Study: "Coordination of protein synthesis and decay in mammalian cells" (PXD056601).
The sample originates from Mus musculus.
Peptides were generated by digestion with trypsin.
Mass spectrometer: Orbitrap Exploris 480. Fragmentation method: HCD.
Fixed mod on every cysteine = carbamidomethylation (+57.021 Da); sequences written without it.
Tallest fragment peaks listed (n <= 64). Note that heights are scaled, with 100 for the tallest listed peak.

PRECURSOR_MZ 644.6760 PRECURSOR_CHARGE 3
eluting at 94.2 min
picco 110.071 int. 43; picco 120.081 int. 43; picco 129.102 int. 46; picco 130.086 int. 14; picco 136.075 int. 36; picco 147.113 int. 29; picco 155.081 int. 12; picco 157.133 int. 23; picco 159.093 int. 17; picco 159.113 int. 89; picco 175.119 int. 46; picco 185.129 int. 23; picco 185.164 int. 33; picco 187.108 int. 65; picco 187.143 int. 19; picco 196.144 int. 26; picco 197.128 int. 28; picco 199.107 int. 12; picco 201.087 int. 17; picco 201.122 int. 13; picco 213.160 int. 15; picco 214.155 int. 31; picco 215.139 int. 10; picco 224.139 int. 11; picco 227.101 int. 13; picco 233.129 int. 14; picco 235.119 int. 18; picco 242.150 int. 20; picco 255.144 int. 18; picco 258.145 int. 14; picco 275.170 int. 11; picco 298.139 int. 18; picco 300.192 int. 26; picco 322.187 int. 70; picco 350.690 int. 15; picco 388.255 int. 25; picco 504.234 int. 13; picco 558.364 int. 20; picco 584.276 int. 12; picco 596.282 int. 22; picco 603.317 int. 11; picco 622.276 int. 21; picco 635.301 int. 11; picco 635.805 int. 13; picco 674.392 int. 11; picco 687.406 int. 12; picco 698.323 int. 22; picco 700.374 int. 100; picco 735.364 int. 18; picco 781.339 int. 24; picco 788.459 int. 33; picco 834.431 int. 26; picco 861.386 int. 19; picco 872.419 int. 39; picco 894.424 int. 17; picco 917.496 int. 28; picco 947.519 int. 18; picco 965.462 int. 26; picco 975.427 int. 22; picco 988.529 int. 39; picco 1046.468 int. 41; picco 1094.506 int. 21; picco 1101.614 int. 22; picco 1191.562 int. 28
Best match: IVPHICNLLGDPNSQVR, 0.99
Chemical formula: C83H138N26O25S | Mass error: +0.8 ppm | Share of listed intensity explained: 24% | Bond coverage: 8 of 16 | From protein: CLIP-associating protein 1 (Clasp1, Q80TV8) | Protein positions: 168-184 | Residues whose order the peaks leave open: I1-V2, P3-H4, I5-N7, G10-D11, N13-V16
Annotated peaks: 110.071 [immonium H] | 175.119 [y(1)+] | 185.164 [a(2)+] | 213.160 [b(2)+] | 224.139 [b(4)++] | 350.690 [y(6)++] | 603.317 [y(5)+] | 622.276 [internal-PHICN] | 700.374 [y(6)+] | 735.364 [internal-PHICNL] | 834.431 [b(7)+] | 872.419 [y(8)+] | 947.519 [b(8)+]
Apparently also in the isolation window: SVLAETEGILQK (2+, m/z 644.36): 147.113 [y(1)+] | 187.108 [b(2)+] | 275.170 [y(2)+] | 300.192 [b(3)+] | 388.255 [y(3)+] | 558.364 [y(5)+] | 687.406 [y(6)+] | 917.496 [y(8)+] | 988.529 [y(9)+] | 1101.614 [y(10)+]